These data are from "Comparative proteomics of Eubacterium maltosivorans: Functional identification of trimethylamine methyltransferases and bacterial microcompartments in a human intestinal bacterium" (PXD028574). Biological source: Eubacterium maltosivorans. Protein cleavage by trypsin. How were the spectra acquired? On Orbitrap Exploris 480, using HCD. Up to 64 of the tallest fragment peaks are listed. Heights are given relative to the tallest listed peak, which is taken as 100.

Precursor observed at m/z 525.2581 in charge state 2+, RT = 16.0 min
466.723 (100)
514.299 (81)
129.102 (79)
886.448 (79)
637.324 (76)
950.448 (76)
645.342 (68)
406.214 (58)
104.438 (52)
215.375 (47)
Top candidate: VGTM(ox)MEIPR, 0.90
Calculated mass: 1048.5045 Da
Precursor error: -2.8 ppm
Share of listed intensity explained: 67%
Bond coverage: 3 of 8
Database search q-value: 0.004
Protein's organism: Eubacterium maltosivorans
Precursor neutral mass: 1048.502 Da
Fragment annotation:
514.30  y4
645.34  y5 +M
950.45  y8 +GTM(ox)
886.45  y8-CH4SO
466.72  y8-H2O 2+
129.10  a2